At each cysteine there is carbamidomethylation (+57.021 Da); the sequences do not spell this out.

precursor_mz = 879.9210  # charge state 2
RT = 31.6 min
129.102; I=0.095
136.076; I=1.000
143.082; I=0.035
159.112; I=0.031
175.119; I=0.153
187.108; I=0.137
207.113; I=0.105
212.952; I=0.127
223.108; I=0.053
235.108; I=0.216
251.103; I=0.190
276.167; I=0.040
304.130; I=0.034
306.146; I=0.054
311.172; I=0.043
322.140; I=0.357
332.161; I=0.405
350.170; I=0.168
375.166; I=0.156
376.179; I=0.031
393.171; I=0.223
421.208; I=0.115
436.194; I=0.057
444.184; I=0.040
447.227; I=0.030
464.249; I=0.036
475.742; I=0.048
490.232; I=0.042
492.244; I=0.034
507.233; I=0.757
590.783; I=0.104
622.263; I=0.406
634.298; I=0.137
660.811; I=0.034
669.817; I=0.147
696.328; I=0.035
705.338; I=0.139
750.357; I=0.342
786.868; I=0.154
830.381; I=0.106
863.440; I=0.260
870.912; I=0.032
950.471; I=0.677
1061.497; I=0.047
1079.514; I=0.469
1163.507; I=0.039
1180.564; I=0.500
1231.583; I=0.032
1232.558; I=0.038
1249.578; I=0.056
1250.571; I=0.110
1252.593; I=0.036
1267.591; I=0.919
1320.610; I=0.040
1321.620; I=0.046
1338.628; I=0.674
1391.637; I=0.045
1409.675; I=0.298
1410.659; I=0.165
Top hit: VSYAASTESLKDACTR
ID confidence: 0.99
Alternatives: none in contention
Mods: only the fixed ones
Chemical formula: C72H119N21O28S
Precursor error: +1.2 ppm
Share of listed intensity explained: 90%
Bond coverage: 15 of 15
Source protein: aspartate transaminase (SAMN04488557_0821, A0A1I7MZB9)
Location: 376-391
Peak labels:
imm Y	136.076
int(AA)	143.082
a2	159.112
y1	175.119
b2	187.108
int(YA-28)	207.113
int(SY-28)	223.108
int(YA)	235.108
int(SY)	251.103
y2	276.167
int(SYA-18)	304.130
int(YAA)	306.146
int(SYA)	322.140
b3-18	332.161
b3	350.170
b4	421.208
y3	436.194
a5	464.249
y8^2	475.742
b5	492.244
y4	507.233
y10^2	590.783
y5	622.263
y11^2	634.298
y12-18^2	660.811
y12^2	669.817
y13-18^2	696.328
y13^2	705.338
y6	750.357
y14^2	786.868
y15^2	830.381
y7	863.440
prec-18^2	870.912
y8	950.471
y9-18	1061.497
y9	1079.514
y10	1180.564
y11-18	1249.578
y11-17	1250.571
b12	1252.593
y11	1267.591
y12-18	1320.610
y12-17	1321.620
y12	1338.628
y13-18	1391.637
y13	1409.675

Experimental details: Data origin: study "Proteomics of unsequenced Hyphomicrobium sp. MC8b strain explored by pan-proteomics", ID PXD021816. The sample was obtained from Hyphomicrobium sp. MC8b. Differential label-free shotgun proteomics of the unsequenced dichloromethane-degrading bacterium Hyphomicrobium sp. MC8b grown with dichloromethane or methanol as sole carbon source (five biological replicates each in the study), searched against a pan-proteome database of 13 Hyphomicrobium genomes. The aim was to identify proteins needed for dichloromethane degradation, notably the DcmA dehalogenase. Experimental condition: strain: MC8b; material: cells; medium: mineral minimal medium; time: exponential phase; genome: PRJEB40967. Digestion: trypsin. These spectra were measured on Q Exactive HF.